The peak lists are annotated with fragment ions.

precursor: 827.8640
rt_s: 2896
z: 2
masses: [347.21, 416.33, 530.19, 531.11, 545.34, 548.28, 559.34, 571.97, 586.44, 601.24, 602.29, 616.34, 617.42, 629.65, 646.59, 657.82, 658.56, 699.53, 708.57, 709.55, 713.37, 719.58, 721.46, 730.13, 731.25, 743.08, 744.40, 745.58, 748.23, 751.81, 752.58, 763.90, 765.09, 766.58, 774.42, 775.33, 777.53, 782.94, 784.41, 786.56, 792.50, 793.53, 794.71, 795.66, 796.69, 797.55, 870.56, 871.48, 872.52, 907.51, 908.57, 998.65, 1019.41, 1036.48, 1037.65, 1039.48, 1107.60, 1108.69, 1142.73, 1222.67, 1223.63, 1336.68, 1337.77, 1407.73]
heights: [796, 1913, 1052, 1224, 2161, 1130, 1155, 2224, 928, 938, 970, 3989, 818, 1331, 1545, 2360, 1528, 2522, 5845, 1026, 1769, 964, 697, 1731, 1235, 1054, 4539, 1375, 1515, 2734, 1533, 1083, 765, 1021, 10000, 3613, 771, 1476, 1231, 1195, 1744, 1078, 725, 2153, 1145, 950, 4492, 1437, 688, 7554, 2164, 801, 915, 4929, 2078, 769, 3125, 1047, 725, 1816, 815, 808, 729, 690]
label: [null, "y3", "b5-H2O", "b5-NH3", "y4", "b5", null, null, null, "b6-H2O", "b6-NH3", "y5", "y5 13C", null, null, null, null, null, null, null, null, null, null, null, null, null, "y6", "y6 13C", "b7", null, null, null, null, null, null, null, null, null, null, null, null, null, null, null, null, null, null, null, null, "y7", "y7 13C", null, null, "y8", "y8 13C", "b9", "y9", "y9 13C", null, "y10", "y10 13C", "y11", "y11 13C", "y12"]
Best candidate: C(+57.02)SANDAEYQAELQR - 0.99
Chemical formula: C66H103N21O27S
Monoisotopic mass: 1653.7053 Da
Matched intensity: 40%
Measured neutral mass: 1653.713 Da
Specificity: one end was not made by the enzyme
Stretches of unproven order: C1-S2, L12-R14

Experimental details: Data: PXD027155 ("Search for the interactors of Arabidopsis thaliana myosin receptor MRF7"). Biological source: Arabidopsis thaliana. Experimental condition: strain: Col-0; material: whole seedlings; genotype: overexpression of GFP-ΔMRF7 (lacking DUF593); treatment: GFP-Trap pull-down; time: 2 weeks; medium: half-strength MS agar; extract: GFP-Trap co-immunoprecipitate, in-gel trypsin digest. The digestion used trypsin. Run on LTQ Orbitrap Velos, fragmented with CID. Fragment masses are of low resolution, good to about 0.5 m/z.